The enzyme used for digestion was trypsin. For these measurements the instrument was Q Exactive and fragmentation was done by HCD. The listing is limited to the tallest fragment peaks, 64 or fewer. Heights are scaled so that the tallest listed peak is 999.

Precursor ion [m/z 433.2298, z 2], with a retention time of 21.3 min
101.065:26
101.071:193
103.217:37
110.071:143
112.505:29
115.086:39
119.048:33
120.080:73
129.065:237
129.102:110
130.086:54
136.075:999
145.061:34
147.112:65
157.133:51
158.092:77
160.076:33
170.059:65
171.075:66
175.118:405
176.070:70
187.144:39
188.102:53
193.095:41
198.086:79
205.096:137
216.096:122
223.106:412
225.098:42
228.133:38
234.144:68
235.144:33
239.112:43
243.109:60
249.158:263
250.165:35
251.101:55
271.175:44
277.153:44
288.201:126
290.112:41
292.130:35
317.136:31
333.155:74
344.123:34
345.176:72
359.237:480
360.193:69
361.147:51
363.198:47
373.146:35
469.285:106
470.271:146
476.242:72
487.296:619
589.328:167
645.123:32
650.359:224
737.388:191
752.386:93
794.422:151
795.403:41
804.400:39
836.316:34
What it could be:
1. AGSYQALR: high
Modified residues: none
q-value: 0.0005
Measured neutral mass: 864.445 Da
Fragment ions: 175.118 is y1, 288.201 is y2, 359.237 is y3, 487.296 is y4, 650.359 is y5, 737.388 is y6, 129.065 is b2, 216.096 is b3, 158.092 is y1-17, 271.175 is y2-17, 469.285 is y4-18, 470.271 is y4-17, 360.193 is y6-18^2+, 198.086 is b3-18, 361.147 is b4-18, 101.071 is a2, 188.102 is a3, 145.061 is int GS, 223.106 is int SY-28, 251.101 is int SY, 292.130 is int YQ, 136.075 is Imm-Y